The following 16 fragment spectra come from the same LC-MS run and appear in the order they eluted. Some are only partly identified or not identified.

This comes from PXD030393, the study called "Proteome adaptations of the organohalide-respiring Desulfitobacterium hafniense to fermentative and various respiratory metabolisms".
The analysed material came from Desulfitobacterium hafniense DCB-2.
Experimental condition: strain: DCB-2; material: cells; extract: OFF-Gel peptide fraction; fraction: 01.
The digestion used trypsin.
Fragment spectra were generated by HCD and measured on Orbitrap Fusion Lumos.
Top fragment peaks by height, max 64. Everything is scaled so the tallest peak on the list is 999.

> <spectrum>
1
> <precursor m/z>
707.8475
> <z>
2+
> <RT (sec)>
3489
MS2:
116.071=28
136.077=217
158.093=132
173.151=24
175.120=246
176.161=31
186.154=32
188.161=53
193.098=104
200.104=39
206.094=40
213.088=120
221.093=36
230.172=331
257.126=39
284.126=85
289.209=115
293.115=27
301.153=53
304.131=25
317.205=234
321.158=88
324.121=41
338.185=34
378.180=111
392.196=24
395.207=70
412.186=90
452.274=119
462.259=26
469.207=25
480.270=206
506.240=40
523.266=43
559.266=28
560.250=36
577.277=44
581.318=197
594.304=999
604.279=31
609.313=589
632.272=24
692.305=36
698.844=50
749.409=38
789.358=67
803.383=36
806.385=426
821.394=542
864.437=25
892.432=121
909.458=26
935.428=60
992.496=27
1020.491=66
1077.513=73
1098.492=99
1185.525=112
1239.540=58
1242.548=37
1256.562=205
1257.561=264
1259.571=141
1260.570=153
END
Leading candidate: (tmt)-SYEPDAQGYR (confident)
Formula: C59[13C]4H92N15[15N]O21
Error: +5.4 ppm
Intensity explained: 80%
Observed mass: 1413.680 Da
Assignments:
imm(Y): 136.077
y1-NH3+: 158.093
y1+: 175.120
internal GY-CO: 193.098
internal AQ: 200.104
internal PD: 213.088
internal GY: 221.093
cleaved tag: 230.172
internal AQG: 257.126
internal PDA: 284.126
a1+: 289.209
internal YE: 293.115
b1+: 317.205
y2-NH3+: 321.158
y2+: 338.185
y3-NH3+: 378.180
y3+: 395.207
internal PDAQ: 412.186
a2+: 452.274
b2-H2O+: 462.259
internal PDAQG: 469.207
b2+: 480.270
y4-NH3+: 506.240
y4+: 523.266
y5-NH3+: 577.277
a3+: 581.318
y5+: 594.304
b3+: 609.313
internal PDAQGY: 632.272
y6-NH3+: 692.305
precursor-H2O++: 698.844
y7-NH3+: 789.358
b5-H2O+: 803.383
y7+: 806.385
b5+: 821.394
a6+: 864.437
b6+: 892.432
y8+: 935.428
a7+: 992.496
b7+: 1020.491
b8+: 1077.513
y9+: 1098.492

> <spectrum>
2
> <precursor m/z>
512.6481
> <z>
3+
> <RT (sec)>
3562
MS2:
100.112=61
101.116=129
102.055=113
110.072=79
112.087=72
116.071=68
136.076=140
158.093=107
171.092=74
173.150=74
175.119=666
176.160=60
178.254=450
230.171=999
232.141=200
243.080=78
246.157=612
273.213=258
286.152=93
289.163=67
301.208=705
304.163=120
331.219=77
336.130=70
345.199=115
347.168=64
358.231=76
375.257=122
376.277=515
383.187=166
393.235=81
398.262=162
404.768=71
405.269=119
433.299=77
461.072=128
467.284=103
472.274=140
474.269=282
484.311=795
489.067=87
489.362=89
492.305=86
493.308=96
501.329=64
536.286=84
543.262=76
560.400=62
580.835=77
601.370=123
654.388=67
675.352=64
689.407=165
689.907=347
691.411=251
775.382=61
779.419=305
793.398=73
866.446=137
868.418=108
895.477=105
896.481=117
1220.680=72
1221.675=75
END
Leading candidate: (tmt)-ESLK(tmt)EDK(tmt) (unlikely)
Observed mass: 1534.922 Da
Assignments:
imm(E): 102.055
cleaved tag: 230.171
y2++: 246.157
a1+: 331.219
y1+: 376.277
y2-NH3+: 474.269
b6++: 580.835

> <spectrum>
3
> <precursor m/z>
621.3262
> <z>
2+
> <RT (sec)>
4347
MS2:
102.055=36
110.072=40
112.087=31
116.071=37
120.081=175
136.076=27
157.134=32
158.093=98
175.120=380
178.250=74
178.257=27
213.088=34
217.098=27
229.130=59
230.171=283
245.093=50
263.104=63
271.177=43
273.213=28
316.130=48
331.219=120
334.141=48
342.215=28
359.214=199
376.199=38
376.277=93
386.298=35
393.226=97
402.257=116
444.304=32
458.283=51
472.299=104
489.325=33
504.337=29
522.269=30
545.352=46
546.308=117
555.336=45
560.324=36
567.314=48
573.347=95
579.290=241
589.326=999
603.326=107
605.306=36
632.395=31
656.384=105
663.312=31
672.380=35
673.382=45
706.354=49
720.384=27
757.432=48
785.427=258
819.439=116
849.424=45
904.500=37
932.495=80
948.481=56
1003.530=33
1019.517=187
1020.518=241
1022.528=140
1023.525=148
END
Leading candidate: (tmt)-ELTM(ox)EFAR (confident)
Formula: C51[13C]4H89N12[15N]O17S
Error: +4.3 ppm
Intensity explained: 59%
Observed mass: 1240.638 Da
Assignments:
imm(E): 102.055
imm(R-NH3): 112.087
imm(F): 120.081
y1-NH3+: 158.093
y1+: 175.120
y2-NH3+: 229.130
cleaved tag: 230.171
a1+: 331.219
b1+: 359.214
y3-NH3+: 376.199
y3+: 393.226
a2+: 444.304
b2+: 472.299
y4+: 522.269
a3+: 545.352
b3-H2O+: 555.336
b3+: 573.347
precursor-CH4SO++: 589.326
y5-CH4SO+: 605.306
b4-CH4SO+: 656.384
y6-CH4SO+: 706.354
b4+: 720.384
b5-CH4SO+: 785.427
y7-CH4SO+: 819.439
b5+: 849.424
b6-CH4SO+: 932.495
b7-CH4SO+: 1003.530

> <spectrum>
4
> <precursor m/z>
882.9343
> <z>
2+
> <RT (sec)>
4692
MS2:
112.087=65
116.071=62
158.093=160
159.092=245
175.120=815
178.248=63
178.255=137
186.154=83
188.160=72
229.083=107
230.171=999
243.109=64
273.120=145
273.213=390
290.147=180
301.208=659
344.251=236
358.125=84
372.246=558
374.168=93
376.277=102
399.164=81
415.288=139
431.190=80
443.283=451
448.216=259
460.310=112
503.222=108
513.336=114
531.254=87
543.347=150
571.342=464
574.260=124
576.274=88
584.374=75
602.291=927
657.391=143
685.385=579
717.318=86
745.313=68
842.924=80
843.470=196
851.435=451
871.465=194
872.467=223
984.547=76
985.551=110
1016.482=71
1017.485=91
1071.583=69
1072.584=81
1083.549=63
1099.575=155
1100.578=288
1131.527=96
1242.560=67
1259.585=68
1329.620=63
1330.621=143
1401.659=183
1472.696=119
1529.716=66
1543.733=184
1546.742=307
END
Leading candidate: (tmt)-AAAQNWLDAM(ox)GTDR (confident)
Formula: C71[13C]4H118N21[15N]O25S
Error: +4.3 ppm
Intensity explained: 69%
Observed mass: 1763.854 Da
Assignments:
imm(R-NH3): 112.087
y1-NH3+: 158.093
imm(W): 159.092
y1+: 175.120
cleaved tag: 230.171
internal QN: 243.109
y2-NH3+: 273.120
a1+: 273.213
y2+: 290.147
b1+: 301.208
a2+: 344.251
b2+: 372.246
y3-NH3+: 374.168
a3+: 415.288
y4-NH3+: 431.190
b3+: 443.283
y4+: 448.216
y5-CH4SO+: 531.254
a4+: 543.347
b4+: 571.342
y6-CH4SO+: 602.291
a5+: 657.391
b5+: 685.385
y7-CH4SO+: 717.318
a6+: 843.470
b6+: 871.465
b7+: 984.547
y9-CH4SO+: 1016.482
a8+: 1071.583
a8+ iso1: 1072.584
b8+: 1099.575
y12-CH4SO+: 1329.620

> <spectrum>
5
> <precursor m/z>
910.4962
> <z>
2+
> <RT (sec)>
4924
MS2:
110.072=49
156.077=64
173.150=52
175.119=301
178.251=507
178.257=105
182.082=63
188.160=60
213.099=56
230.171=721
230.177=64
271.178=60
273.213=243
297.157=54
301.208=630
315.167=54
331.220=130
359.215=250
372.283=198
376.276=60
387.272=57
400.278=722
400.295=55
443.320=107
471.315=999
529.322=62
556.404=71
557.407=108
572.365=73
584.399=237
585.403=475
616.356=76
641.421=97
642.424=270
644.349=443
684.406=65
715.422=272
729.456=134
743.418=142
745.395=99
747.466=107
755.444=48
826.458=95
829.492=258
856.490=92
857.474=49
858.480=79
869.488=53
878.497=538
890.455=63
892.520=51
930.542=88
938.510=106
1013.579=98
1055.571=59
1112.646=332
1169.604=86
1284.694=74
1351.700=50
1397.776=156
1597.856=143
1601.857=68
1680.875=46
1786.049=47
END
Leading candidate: (tmt)-ELGDVM(ox)TQNVTVIR (confident)
Formula: C74[13C]4H135N20[15N]O26S
Error: +3.6 ppm
Intensity explained: 39%
Observed mass: 1818.978 Da
Assignments:
y1+: 175.119
cleaved tag: 230.171
y2-NH3+: 271.178
a1+: 331.220
b1+: 359.215
y3+: 387.272
b3+: 529.322
a4+: 616.356
b4+: 644.349
y6-NH3+: 684.406
a5+: 715.422
b5+: 743.418
b6-CH4SO+: 826.458
y7+: 829.492
precursor-CH4SO++: 878.497
b6+: 890.455
y8+: 930.542
y9-CH4SO+: 1013.579
y10-CH4SO+: 1112.646
b9-CH4SO+: 1169.604
y12-CH4SO+: 1284.694
y13-CH4SO+: 1397.776

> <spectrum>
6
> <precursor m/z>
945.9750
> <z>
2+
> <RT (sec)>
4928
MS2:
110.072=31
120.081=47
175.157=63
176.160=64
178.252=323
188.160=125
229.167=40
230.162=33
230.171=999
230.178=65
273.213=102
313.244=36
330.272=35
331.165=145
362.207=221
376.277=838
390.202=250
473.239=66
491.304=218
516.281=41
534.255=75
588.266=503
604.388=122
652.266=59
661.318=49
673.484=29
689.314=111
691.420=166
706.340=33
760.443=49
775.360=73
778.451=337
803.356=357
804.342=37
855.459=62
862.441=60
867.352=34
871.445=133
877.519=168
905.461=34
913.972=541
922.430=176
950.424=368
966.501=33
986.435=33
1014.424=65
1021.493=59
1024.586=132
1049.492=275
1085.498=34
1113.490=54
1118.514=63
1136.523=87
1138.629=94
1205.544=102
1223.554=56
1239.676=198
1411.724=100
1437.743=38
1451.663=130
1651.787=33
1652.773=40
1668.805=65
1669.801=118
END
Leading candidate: (tmt)-C(cam)M(ox)DTNFVSSIDK(tmt) (confident)
Formula: C74[13C]8H133N17[15N]2O27S2
Error: +4.5 ppm
Intensity explained: 73%
Observed mass: 1889.935 Da
Assignments:
imm(F): 120.081
cleaved tag: 230.171
a1+: 362.207
y1+: 376.277
b1+: 390.202
b2-CH4SO+: 473.239
y2+: 491.304
b3-CH4SO+: 588.266
y3+: 604.388
b3+: 652.266
b4-CH4SO+: 689.314
y4+: 691.420
y5-H2O+: 760.443
y5+: 778.451
b5-CH4SO+: 803.356
b5+: 867.352
y6+: 877.519
precursor-CH4SO++: 913.972
b6-CH4SO+: 950.424
a6+: 986.435
b6+: 1014.424
y7+: 1024.586
b7-CH4SO+: 1049.492
a7+: 1085.498
b7+: 1113.490
b8-CH4SO+: 1136.523
y8+: 1138.629
b9-CH4SO+: 1223.554
y9+: 1239.676
y11-CH4SO+: 1437.743
b11-CH4SO+: 1451.663

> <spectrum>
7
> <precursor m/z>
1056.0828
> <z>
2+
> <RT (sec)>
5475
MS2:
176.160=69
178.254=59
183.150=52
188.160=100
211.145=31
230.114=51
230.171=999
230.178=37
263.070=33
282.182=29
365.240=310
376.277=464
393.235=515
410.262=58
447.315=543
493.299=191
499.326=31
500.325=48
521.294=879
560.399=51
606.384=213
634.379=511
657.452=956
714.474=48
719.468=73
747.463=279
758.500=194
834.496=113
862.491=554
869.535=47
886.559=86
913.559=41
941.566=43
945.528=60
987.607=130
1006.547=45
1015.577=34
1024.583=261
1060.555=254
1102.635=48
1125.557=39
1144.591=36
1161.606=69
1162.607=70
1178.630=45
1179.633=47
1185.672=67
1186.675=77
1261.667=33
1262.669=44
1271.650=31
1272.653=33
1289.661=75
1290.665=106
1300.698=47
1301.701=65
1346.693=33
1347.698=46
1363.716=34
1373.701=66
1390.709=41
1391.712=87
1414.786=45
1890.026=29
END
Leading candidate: (tmt)-YQLLDM(ox)DTQTPIAK(tmt) (confident)
Formula: C88[13C]8H157N19[15N]2O29S
Error: +5.9 ppm
Intensity explained: 85%
Observed mass: 2110.151 Da
Assignments:
internal PI-CO: 183.150
internal PI: 211.145
internal TQ: 230.114
cleaved tag: 230.171
internal DM(ox): 263.070
internal PIA: 282.182
a1+: 365.240
y1+: 376.277
b1+: 393.235
y2+: 447.315
a2+: 493.299
b2+: 521.294
y3+: 560.399
a3+: 606.384
b3+: 634.379
y4+: 657.452
a4+: 719.468
b4+: 747.463
y5+: 758.500
a5+: 834.496
b5+: 862.491
y6-NH3+: 869.535
y6+: 886.559
b6-CH4SO+: 945.528
y7+: 987.607
b7-CH4SO+: 1060.555
y8+: 1102.635
b8-CH4SO+: 1161.606
b8-CH4SO+ iso1: 1162.607
y9-CH4SO+: 1185.672
y9-CH4SO+ iso1: 1186.675
b9-CH4SO+: 1289.661
b9-CH4SO+ iso1: 1290.665
y10-CH4SO+: 1300.698
y10-CH4SO+ iso1: 1301.701
y10-H2O+: 1346.693
y10-H2O+ iso1: 1347.698
b10-CH4SO+: 1390.709

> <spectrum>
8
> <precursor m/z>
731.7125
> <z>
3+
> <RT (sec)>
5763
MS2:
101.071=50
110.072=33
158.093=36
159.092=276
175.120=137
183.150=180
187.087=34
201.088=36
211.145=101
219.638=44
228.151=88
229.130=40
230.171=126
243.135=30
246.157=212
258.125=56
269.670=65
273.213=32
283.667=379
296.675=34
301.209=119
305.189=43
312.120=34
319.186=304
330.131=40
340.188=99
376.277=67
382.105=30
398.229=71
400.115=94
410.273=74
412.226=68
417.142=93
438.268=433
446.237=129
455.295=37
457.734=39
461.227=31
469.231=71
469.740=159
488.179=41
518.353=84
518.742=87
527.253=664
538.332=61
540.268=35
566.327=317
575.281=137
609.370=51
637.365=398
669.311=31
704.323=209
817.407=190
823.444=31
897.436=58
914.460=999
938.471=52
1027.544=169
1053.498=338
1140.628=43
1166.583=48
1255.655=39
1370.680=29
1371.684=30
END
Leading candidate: (tmt)-AHQAWDDILPLEEAEAR (confident)
Formula: C94[13C]4H150N25[15N]O31
Error: +4.2 ppm
Intensity explained: 92%
Observed mass: 2192.116 Da
Assignments:
imm(Q): 101.071
imm(H): 110.072
y1-NH3+: 158.093
imm(W): 159.092
y1+: 175.120
internal LP-CO: 183.150
internal EA: 201.088
internal LP: 211.145
b2++: 219.638
y2-NH3+: 229.130
cleaved tag: 230.171
internal LE: 243.135
y2+: 246.157
internal AW: 258.125
a1+: 273.213
b3++: 283.667
b1+: 301.209
internal EEA-H2O: 312.120
b4++: 319.186
internal EEA: 330.131
internal PLE: 340.188
a2+: 410.273
b5++: 412.226
internal WDD: 417.142
b2+: 438.268
y4+: 446.237
y8++: 457.734
b6-NH3++: 461.227
internal PLEE: 469.231
b6++: 469.740
internal AWDD: 488.179
b7-NH3++: 518.742
b7++: 527.253
a3+: 538.332
internal PLEEA: 540.268
b3+: 566.327
y5+: 575.281
a4+: 609.370
b4+: 637.365
internal PLEEAE: 669.311
y6+: 704.323
y7+: 817.407
b5+: 823.444
y8-NH3+: 897.436
y8+: 914.460
b6+: 938.471
y9+: 1027.544
b7+: 1053.498
y10+: 1140.628
b8+: 1166.583
y11+: 1255.655
y12+: 1370.680
y12+ iso1: 1371.684

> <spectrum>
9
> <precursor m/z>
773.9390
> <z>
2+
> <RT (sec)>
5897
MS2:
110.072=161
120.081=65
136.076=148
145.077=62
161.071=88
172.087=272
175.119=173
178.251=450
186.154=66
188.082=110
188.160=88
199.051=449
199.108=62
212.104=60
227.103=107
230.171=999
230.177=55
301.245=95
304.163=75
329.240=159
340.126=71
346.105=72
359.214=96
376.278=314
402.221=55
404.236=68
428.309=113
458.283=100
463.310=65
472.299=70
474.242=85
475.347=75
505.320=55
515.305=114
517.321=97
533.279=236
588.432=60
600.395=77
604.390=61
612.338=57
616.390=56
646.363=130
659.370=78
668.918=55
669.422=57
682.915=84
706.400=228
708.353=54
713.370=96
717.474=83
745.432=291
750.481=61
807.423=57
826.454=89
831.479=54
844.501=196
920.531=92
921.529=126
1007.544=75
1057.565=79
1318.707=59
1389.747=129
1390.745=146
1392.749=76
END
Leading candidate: (tmt)-SSLVNTLLGEER (probable)
Formula: C63[13C]4H116N17[15N]O23
Error: +4.5 ppm
Intensity explained: 19%
Observed mass: 1545.863 Da
Assignments:
y1+: 175.119
cleaved tag: 230.171
y2+: 304.163
b2+: 404.236
b3+: 517.321
b4+: 616.390
b6+: 831.479

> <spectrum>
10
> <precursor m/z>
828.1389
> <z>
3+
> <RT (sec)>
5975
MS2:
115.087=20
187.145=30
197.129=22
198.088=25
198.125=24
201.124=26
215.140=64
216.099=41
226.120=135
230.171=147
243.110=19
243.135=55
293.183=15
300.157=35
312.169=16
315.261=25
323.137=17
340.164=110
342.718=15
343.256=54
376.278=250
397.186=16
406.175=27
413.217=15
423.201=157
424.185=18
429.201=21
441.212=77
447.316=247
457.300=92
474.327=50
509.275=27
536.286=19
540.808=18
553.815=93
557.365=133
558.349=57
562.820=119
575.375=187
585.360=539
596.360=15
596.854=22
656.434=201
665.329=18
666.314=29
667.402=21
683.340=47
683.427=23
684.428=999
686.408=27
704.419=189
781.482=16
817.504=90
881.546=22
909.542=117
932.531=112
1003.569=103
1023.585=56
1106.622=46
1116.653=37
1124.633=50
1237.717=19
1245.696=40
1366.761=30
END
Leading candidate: (tmt)-INQVPQNTIEIADLEQAK(tmt) (confident)
Formula: C103[13C]8H186N26[15N]2O35
Error: +4.2 ppm
Intensity explained: 86%
Observed mass: 2481.395 Da
Assignments:
internal TI-CO: 187.145
internal VP: 197.129
internal NT-H2O: 198.088
internal PQ-CO: 198.125
internal TI: 215.140
internal NT: 216.099
internal PQ: 226.120
cleaved tag: 230.171
internal NQ: 243.110
internal IE: 243.135
internal IAD: 300.157
a1+: 315.261
internal PQN: 340.164
b1+: 343.256
y1+: 376.278
internal EIAD: 429.201
internal PQNT: 441.212
y2+: 447.316
b2+: 457.300
a3+: 557.365
y3-NH3+: 558.349
y3+: 575.375
b3+: 585.360
a4+: 656.434
b4-NH3+: 667.402
internal PQNTIE: 683.340
b4+: 684.428
y4-H2O+: 686.408
y4+: 704.419
b5+: 781.482
y5+: 817.504
a6+: 881.546
b6+: 909.542
y6+: 932.531
y7+: 1003.569
b7+: 1023.585
b8-H2O+: 1106.622
y8+: 1116.653
b8+: 1124.633
b9+: 1237.717
y9+: 1245.696
b10+: 1366.761

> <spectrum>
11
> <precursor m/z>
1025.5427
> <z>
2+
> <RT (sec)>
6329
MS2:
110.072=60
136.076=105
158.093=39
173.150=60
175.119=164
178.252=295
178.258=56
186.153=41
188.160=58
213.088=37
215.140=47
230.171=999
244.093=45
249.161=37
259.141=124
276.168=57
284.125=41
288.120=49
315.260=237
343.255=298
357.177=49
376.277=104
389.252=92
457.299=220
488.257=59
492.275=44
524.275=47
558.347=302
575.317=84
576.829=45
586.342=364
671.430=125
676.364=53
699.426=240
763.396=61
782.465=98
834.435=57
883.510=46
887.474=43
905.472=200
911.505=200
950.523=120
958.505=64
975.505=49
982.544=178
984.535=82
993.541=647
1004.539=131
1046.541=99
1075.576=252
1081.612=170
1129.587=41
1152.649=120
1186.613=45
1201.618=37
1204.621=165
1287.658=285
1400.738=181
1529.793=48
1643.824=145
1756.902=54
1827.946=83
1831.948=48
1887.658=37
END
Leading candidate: (tmt)-INELM(ox)EAVAASTGEITR (confident)
Formula: C83[13C]4H149N22[15N]O31S
Error: +4.6 ppm
Intensity explained: 80%
Observed mass: 2049.071 Da
Assignments:
y1-NH3+: 158.093
y1+: 175.119
internal IT: 215.140
cleaved tag: 230.171
internal NE: 244.093
y2-NH3+: 259.141
y2+: 276.168
internal TGE: 288.120
a1+: 315.260
b1+: 343.255
internal NEL: 357.177
y3+: 389.252
b2+: 457.299
a3+: 558.347
y5+: 575.317
b3+: 586.342
a4+: 671.430
y6+: 676.364
b4+: 699.426
y7+: 763.396
b5-CH4SO+: 782.465
y8+: 834.435
y9+: 905.472
b6-CH4SO+: 911.505
b6+: 975.505
b7-CH4SO+: 982.544
precursor-CH4SO++: 993.541
y10+: 1004.539
b7+: 1046.541
y11+: 1075.576
b8-CH4SO+: 1081.612
b9-CH4SO+: 1152.649
y12-H2O+: 1186.613
y12+: 1204.621
y13-CH4SO+: 1287.658
y14-CH4SO+: 1400.738
y15-CH4SO+: 1529.793
b14-H2O+: 1643.824
b15-H2O+: 1756.902

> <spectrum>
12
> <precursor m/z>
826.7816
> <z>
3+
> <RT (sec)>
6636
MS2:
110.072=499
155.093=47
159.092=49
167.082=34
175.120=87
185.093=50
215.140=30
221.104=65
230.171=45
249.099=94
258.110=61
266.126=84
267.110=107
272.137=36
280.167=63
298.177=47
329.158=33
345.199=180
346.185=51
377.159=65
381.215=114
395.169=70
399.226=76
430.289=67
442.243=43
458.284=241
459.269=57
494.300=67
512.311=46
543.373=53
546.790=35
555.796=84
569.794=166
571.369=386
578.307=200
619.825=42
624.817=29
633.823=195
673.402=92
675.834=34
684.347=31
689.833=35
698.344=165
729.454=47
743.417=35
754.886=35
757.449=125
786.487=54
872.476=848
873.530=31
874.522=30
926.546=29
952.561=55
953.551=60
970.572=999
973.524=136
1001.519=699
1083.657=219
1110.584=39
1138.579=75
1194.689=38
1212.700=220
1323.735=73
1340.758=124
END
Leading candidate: (tmt)-DLLWDEHQELPSITILGNR (confident)
Formula: C108[13C]4H177N28[15N]O34
Error: +4.5 ppm
Intensity explained: 89%
Observed mass: 2477.323 Da
Assignments:
imm(H): 110.072
imm(W): 159.092
internal PS-H2O: 167.082
y1+: 175.120
internal PS: 185.093
internal IT: 215.140
cleaved tag: 230.171
internal EH-H2O: 249.099
internal QE: 258.110
internal HQ: 266.126
internal EH: 267.110
y2-NH3+: 272.137
internal LPS-H2O: 280.167
internal LPS: 298.177
y3-NH3+: 329.158
b1+: 345.199
y3+: 346.185
internal EHQ-H2O: 377.159
internal EHQ: 395.169
internal PSIT: 399.226
a2+: 430.289
y4-NH3+: 442.243
b2+: 458.284
y4+: 459.269
internal PSITI: 512.311
a3+: 543.373
b7++: 569.794
b3+: 571.369
b8-H2O++: 624.817
b8++: 633.823
y6+: 673.402
b9-NH3++: 689.833
b9++: 698.344
a4+: 729.454
b10++: 754.886
b4+: 757.449
y7+: 786.487
b5+: 872.476
y9-H2O+: 952.561
y9-NH3+: 953.551
y9+: 970.572
a6+: 973.524
b6+: 1001.519
y10+: 1083.657
a7+: 1110.584
b7+: 1138.579
y11-H2O+: 1194.689
y11+: 1212.700
y12-NH3+: 1323.735
y12+: 1340.758

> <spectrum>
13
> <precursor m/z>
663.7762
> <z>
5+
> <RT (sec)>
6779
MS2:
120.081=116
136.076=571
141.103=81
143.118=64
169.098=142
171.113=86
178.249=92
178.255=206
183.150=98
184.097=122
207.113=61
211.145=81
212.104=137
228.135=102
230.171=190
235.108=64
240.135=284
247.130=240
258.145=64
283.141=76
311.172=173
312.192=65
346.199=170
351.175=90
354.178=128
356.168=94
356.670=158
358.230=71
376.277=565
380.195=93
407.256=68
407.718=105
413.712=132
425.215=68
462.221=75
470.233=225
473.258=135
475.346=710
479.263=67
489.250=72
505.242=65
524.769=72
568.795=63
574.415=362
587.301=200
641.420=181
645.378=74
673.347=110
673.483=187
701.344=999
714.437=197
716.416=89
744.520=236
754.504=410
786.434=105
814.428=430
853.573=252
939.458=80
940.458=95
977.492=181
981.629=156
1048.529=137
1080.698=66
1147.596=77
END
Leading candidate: (tmt)-GADNNLYAVGTPLTSSVANPAAASVAVVVK(tmt) (probable)
Formula: C141[13C]8H246N36[15N]2O46
Error: +4.8 ppm
Intensity explained: 64%
Observed mass: 3313.845 Da
Assignments:
imm(Y): 136.076
internal PA-CO: 141.103
internal AV-CO: 143.118
internal PA: 169.098
internal AV: 171.113
internal PL-CO: 183.150
internal YA-CO: 207.113
internal PL: 211.145
internal NP: 212.104
internal NL: 228.135
cleaved tag: 230.171
internal YA: 235.108
internal PAA: 240.135
internal VGT: 258.145
internal ANP: 283.141
internal PAAA: 311.172
internal TPL: 312.192
internal ANPA: 354.178
b2+: 358.230
y1+: 376.277
b3+: 473.258
y2+: 475.346
internal NNLY: 505.242
y3+: 574.415
b4+: 587.301
a5+: 673.347
y4+: 673.483
b5+: 701.344
y5+: 744.520
a6+: 786.434
b6+: 814.428
b7+: 977.492
b8+: 1048.529
b9+: 1147.596

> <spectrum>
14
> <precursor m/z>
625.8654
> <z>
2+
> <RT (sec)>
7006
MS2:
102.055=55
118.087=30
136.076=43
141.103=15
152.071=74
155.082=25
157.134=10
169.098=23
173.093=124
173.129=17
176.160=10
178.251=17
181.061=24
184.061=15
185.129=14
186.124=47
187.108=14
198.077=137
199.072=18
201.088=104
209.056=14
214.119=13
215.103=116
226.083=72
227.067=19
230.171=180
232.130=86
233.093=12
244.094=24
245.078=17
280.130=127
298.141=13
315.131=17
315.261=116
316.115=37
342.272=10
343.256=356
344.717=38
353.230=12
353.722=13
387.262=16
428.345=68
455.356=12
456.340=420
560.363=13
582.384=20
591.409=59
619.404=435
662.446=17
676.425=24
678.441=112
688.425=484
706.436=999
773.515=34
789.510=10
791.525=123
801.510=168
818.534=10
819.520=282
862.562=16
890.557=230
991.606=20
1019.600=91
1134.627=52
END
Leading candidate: (tmt)-LIYSIAENV (confident)
Formula: C55[13C]4H96N11[15N]O17
Error: +3.3 ppm
Intensity explained: 84%
Observed mass: 1249.716 Da
Assignments:
imm(E): 102.055
y1+: 118.087
imm(Y): 136.076
internal IA-CO: 157.134
internal AE-CO: 173.093
internal IA: 185.129
internal AE: 201.088
y2-H2O+: 214.119
y2-NH3+: 215.103
internal EN-H2O: 226.083
cleaved tag: 230.171
y2+: 232.130
internal EN: 244.094
internal AEN: 315.131
a1+: 315.261
b1+: 343.256
a2+: 428.345
b2+: 456.340
a3+: 591.409
b3+: 619.404
a4+: 678.441
b4-H2O+: 688.425
b4+: 706.436
a5+: 791.525
b5-H2O+: 801.510
b5+: 819.520
a6+: 862.562
b6+: 890.557
a7+: 991.606
b7+: 1019.600

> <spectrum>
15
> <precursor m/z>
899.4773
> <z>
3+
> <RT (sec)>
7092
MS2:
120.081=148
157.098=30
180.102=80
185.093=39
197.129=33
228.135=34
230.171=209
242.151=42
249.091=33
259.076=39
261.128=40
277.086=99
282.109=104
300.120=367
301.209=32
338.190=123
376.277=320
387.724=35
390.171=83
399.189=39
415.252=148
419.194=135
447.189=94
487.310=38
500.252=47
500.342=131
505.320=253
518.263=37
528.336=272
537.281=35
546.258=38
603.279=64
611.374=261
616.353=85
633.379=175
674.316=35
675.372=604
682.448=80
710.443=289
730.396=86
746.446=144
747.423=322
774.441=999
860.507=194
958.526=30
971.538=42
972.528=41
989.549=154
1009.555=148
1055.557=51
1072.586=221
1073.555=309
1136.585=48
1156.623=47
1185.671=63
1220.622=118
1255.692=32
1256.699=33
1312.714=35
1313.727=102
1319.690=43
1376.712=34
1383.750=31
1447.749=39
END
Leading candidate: (tmt)-ANIM(ox)VPSDFVGAIM(ox)ELNQEK(tmt) (confident)
Formula: C112[13C]8H196N26[15N]2O37S2
Error: +5.0 ppm
Intensity explained: 94%
Observed mass: 2695.410 Da
Assignments:
imm(F): 120.081
internal VG: 157.098
internal PS: 185.093
internal VP: 197.129
internal NI: 228.135
cleaved tag: 230.171
internal GAI: 242.151
internal M(ox)E-CO: 249.091
internal M(ox)E-H2O: 259.076
internal IM(ox): 261.128
internal M(ox)E: 277.086
internal PSD-H2O: 282.109
internal PSD: 300.120
b1+: 301.209
y1+: 376.277
internal IM(ox)E: 390.171
internal VPSD: 399.189
b2+: 415.252
internal DFVG: 419.194
internal PSDF: 447.189
y2-H2O+: 487.310
a3+: 500.342
y2+: 505.320
b3+: 528.336
internal PSDFV: 546.258
internal PSDFVG: 603.279
b4-CH4SO+: 611.374
y3-NH3+: 616.353
y3+: 633.379
b4+: 675.372
b5-CH4SO+: 710.443
y4-NH3+: 730.396
a5+: 746.446
y4+: 747.423
b5+: 774.441
y5+: 860.507
b7+: 958.526
y6-H2O+: 971.538
y6-NH3+: 972.528
y6+: 989.549
b8-CH4SO+: 1009.555
y7-CH4SO+: 1072.586
b8+: 1073.555
y7+: 1136.585
b9-CH4SO+: 1156.623
y8-CH4SO+: 1185.671
b9+: 1220.622
b10-CH4SO+: 1255.692
b10-CH4SO+ iso1: 1256.699
b11-CH4SO+: 1312.714
y10-CH4SO+: 1313.727
b10+: 1319.690
b11+: 1376.712
b12-CH4SO+: 1383.750
b12+: 1447.749

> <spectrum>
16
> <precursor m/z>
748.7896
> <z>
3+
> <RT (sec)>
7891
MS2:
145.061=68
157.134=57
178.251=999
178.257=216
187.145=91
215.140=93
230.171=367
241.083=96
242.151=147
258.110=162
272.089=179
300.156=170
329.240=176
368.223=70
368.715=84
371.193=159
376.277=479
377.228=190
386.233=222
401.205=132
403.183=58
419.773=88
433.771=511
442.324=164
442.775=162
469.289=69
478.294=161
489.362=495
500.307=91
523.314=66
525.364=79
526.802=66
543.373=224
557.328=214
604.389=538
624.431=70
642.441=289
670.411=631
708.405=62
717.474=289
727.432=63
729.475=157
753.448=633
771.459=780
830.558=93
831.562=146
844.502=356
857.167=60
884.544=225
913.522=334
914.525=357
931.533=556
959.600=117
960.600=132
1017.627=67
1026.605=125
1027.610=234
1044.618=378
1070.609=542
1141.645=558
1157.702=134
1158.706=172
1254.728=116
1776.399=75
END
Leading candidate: (tmt)-VITVSDSLLQELIDLK(tmt) (confident)
Formula: C96[13C]8H180N20[15N]2O31
Error: +3.4 ppm
Intensity explained: 42%
Observed mass: 2243.347 Da
Assignments:
cleaved tag: 230.171
b1+: 329.240
internal LQE: 371.193
y1+: 376.277
internal TVSD: 403.183
b2+: 442.324
y2+: 489.362
b3-H2O+: 525.364
b3+: 543.373
y3+: 604.389
b4-H2O+: 624.431
b4+: 642.441
y4+: 717.474
b5+: 729.475
y5+: 830.558
b6+: 844.502
b7-H2O+: 913.522
b7-H2O+ iso1: 914.525
b7+: 931.533
y6+: 959.600
y6+ iso1: 960.600
b8-H2O+: 1026.605
b8+: 1044.618
b9+: 1157.702
b9+ iso1: 1158.706